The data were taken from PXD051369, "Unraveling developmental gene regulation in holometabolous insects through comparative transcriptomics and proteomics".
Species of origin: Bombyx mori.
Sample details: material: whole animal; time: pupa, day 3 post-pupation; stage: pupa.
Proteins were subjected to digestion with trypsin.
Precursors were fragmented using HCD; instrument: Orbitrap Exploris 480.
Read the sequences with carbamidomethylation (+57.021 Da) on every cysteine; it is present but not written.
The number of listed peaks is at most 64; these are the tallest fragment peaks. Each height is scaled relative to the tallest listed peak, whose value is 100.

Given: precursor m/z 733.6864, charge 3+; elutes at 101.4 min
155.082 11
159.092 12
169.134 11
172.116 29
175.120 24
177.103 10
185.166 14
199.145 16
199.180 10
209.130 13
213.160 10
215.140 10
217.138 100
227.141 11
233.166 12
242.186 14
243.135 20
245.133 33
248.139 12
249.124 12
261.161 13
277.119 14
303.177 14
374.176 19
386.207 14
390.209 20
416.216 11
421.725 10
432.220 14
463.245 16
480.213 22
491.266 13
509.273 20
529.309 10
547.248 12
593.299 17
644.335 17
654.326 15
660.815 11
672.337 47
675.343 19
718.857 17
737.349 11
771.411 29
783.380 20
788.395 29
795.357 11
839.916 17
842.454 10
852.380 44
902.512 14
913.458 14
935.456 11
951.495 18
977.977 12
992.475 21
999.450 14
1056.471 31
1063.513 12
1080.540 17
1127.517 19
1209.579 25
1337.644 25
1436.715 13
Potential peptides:
1. [+42.0106]-LAGPAGYVATEAGFGSDIGM[+15.9949]EK (85%)
PTMs: acetylation on the N-terminus and oxidation on M20; Elemental formula: C96H147N23O34S; Matched intensity: 33%; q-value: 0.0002; Precursor neutral mass: 2198.037 Da; Residues the ladder does not order: L1-A2, G3-G6, T10-E11, S16-D17, G19-K22
Labelled peaks:
m/z 480.213: y4
m/z 593.299: y5
m/z 795.357: y7
m/z 852.380: y8
m/z 999.450: y9
m/z 1056.471: y10
m/z 1127.517: y11
m/z 227.141: b2
m/z 509.273: b6
m/z 672.337: b7
m/z 771.411: b8
m/z 842.454: b9
m/z 416.216: y4-CH4SO
m/z 935.456: y9-CH4SO
m/z 992.475: y10-CH4SO
m/z 1063.513: y11-CH4SO
m/z 209.130: b2-H2O
m/z 491.266: b6-H2O
m/z 654.326: b7-H2O
m/z 199.145: a2